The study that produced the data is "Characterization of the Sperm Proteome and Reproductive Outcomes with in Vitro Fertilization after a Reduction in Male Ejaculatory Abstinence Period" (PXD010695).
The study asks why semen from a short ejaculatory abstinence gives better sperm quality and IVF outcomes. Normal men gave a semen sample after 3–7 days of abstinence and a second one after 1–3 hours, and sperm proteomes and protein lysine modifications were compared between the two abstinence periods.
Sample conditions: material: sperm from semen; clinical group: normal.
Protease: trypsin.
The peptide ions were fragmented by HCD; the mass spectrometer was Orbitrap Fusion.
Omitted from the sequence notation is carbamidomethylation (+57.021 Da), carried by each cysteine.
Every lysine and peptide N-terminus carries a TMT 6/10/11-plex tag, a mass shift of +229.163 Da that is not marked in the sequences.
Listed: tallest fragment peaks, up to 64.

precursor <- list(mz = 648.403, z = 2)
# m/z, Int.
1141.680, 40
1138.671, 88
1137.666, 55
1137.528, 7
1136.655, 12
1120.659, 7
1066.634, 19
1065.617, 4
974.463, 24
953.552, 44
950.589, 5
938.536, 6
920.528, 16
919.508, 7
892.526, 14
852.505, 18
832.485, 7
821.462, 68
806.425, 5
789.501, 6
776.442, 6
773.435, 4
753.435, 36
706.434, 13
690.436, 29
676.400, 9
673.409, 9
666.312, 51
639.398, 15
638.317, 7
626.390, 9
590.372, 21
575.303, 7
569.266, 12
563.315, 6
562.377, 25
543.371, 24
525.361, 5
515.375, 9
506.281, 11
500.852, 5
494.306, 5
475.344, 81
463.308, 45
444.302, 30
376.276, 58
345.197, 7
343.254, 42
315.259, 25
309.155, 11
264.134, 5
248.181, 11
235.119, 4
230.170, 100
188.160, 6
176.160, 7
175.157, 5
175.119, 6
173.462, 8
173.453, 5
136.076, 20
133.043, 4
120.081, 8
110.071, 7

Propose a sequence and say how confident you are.
* LTVYDVK, 99%

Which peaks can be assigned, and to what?
136.076 imm. Y
230.170 cleaved tag
315.259 a(1)
343.254 b(1)
376.276 y(1)
444.302 b(2)
475.344 y(2)
515.375 a(3)
525.361 b(3)-H2O
543.371 b(3)
590.372 y(3)
639.398 parent-H2O 2+
706.434 b(4)
753.435 y(4)
821.462 b(5)
852.505 y(5)
920.528 b(6)
953.552 y(6)

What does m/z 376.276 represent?
At m/z 376.276 the ion is y(1), which denotes the last residue (K), charge 1+.

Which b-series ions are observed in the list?
b1, b2, b3, b4, b5 and b6.

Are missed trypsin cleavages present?
None were missed.

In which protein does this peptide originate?
Inositol polyphosphate 4-phosphatase type II (INPP4B, O15327), residues 112 to 118.